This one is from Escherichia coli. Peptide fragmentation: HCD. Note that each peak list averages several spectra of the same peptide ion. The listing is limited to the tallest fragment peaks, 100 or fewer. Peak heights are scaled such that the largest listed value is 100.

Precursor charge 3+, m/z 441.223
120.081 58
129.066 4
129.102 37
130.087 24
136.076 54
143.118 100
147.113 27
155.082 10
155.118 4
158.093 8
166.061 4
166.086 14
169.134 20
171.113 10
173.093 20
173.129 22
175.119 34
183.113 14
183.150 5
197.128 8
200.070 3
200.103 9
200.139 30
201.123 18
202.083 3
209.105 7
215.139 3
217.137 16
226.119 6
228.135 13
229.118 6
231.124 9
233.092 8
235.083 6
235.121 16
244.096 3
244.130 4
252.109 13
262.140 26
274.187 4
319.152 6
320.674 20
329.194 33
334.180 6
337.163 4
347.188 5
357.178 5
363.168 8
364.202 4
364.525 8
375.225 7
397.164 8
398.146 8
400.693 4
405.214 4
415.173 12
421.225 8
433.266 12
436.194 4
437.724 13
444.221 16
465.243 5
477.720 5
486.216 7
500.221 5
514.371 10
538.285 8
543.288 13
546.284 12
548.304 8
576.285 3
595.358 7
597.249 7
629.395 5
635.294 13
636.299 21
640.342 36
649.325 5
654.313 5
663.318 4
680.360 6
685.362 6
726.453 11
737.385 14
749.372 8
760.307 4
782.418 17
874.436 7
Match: GIYNHAQYLDK
Conf.: confident, 99%
Modified residues: none
Theoretical neutral mass: 1320.6463 Da
From protein: Prophage integrase IntS (intS, P37326)
Species: Escherichia coli
Order not fixed by the main ion series: G1-I2, A6-Q7
Peak identities: {"a(2)": 143.12, "Imm-Y": 136.08, "y(1)-H2O": 129.10, "y(1)": 147.11, "y(2)": 262.14, "y(1)-NH3": 130.09, "y(6)": 737.39, "y(7) 2+": 437.72, "int. YNH": 415.17, "b(2)": 171.11, "y(4)": 538.29, "int. AQY": 363.17, "y(3)": 375.23, "int. YNHA": 486.22, "y(7)": 874.44, "b(3)": 334.18, "y(5)-NH3": 649.33, "int. HAQY": 500.22, "y(2)-H2O": 244.13, "int. QYL": 405.21, "int. HAQ": 337.16, "y(9) 2+": 576.29}